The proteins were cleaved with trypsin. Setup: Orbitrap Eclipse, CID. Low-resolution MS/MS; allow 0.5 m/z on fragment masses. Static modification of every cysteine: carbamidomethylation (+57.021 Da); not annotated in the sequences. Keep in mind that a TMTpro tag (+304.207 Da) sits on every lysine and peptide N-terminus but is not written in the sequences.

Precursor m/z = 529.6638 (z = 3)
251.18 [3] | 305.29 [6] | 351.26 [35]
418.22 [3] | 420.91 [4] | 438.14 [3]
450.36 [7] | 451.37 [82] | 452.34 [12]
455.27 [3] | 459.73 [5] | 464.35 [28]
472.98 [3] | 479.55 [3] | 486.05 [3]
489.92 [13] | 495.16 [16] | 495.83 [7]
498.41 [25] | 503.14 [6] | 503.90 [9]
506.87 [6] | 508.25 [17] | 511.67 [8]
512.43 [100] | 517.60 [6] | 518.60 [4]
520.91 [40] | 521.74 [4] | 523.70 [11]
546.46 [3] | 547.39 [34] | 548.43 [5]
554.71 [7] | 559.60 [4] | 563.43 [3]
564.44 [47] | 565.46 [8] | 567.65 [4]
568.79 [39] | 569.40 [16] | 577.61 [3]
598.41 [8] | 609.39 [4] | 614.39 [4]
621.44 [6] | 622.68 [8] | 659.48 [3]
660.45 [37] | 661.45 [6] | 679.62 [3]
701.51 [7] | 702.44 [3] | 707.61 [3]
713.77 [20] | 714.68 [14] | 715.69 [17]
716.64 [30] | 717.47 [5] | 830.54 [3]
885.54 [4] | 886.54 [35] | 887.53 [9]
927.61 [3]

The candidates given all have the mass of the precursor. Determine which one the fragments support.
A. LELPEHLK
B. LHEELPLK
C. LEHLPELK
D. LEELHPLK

Answer: A
b and y ions with a match: 14 for A, 7 for B, 8 for C and 8 for D.

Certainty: 99%
Peaks accounted for:
451.37  y1
564.44  y2
701.51  y3
351.26  y3(2+)
830.54  y4
927.61  y5
464.35  y5(2+)
520.91  y6(2+)
547.39  b2
660.45  b3
886.54  b5
512.43  b6(2+)
568.79  b7(2+)
546.46  y2-H2O
523.70  parent-H2O(3+)
452.34  y1+i
548.43  b2+i
565.46  y2+i
661.45  b3+i
702.44  y3+i
887.53  b5+i